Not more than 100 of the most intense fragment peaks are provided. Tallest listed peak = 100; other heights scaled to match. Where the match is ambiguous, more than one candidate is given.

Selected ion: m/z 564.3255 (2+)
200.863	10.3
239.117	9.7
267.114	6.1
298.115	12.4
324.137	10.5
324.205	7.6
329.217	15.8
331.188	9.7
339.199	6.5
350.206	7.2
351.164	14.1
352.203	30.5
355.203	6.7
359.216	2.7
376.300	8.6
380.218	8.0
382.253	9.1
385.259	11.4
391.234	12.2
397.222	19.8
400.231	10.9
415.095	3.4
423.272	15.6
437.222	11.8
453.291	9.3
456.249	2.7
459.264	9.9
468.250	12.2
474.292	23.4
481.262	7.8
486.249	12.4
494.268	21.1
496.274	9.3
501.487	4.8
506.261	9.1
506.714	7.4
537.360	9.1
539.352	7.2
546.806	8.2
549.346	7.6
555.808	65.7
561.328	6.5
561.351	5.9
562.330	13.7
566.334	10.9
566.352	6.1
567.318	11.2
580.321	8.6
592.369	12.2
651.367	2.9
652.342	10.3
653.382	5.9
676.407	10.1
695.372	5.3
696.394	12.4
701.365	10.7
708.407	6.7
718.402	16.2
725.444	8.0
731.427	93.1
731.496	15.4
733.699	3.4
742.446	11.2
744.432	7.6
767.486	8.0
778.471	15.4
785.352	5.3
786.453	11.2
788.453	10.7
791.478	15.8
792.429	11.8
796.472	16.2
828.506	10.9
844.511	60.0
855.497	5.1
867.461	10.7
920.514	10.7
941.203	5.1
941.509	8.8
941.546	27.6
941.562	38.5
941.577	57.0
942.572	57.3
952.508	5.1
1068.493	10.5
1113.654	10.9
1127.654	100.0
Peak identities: 474.292 [y4]; 561.328 [y5 +S]; 731.427 [y7 +GL]; 844.511 [y8 +L]; 941.562 [y9 +P]; 397.222 [b3 +WPL]; 555.808 [precursor-NH3²⁺]
Potential peptides:
#1 WPLGLSVEVK [secure]
PTMs: none
Intensity explained: 24%
Bond coverage: 5 of 9
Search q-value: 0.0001
Order not fixed by the main ion series: G4-L5, V7-K10

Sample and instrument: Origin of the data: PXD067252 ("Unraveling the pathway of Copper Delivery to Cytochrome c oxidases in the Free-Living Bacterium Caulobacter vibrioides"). The sample is from Caulobacter vibrioides NA1000. Sample details: strain: NA1000; material: whole cells. Digestion enzyme: trypsin. These spectra were measured on timsTOF Pro.